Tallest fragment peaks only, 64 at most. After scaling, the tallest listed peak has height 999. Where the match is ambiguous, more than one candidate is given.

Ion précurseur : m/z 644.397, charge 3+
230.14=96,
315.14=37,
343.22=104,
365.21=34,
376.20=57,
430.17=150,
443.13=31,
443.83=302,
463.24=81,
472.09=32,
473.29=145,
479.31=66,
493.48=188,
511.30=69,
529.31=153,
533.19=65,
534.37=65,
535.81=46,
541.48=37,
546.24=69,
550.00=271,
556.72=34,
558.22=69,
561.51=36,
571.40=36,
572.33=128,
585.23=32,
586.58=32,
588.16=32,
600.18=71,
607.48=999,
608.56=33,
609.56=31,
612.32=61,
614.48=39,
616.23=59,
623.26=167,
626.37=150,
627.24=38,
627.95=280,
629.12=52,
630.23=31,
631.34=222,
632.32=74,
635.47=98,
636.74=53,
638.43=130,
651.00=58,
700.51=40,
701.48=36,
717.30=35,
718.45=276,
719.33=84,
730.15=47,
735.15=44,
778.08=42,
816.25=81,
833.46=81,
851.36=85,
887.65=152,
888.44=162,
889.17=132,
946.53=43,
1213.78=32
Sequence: (+229.16)-GK(+229.16)IEVLDSPASK(+229.16)
Match confidence: 99%
Formula: C78[13C]12H154N17[15N]3O25
Calculated mass: 1930.1708 Da
Cleavages seen: 8 of 11
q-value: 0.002
Protein: NOP protein chaperone 1 (NOPCHAP1, Q8N5I9)
Position in protein: 171-182
Matched peaks: 376.20 -> y1; 443.83 -> b4^2; 463.24 -> y2; 493.48 -> b5^2; 534.37 -> y3; 550.00 -> b6^2; 607.48 -> b7^2; 626.37 -> b2-H2O; 627.24 -> b2-H2O+i; 631.34 -> y4; 632.32 -> y4+i; 635.47 -> y10-H2O^2; 638.43 -> parent-H2O^3; 651.00 -> b8^2; 718.45 -> y5; 719.33 -> y5+i; 735.15 -> b10^2; 833.46 -> y6; 946.53 -> y7; 1213.78 -> b7

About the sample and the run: Origin (species): Homo sapiens. Sample conditions: strain: SH-SY5Y; material: cell lysate; extract: streptavidin enrichment of probe-labelled proteins. The protease used was trypsin. The instrument in this experiment was Orbitrap Fusion Lumos; ions were fragmented by CID. Expect fragment mass errors of up to 0.5 m/z.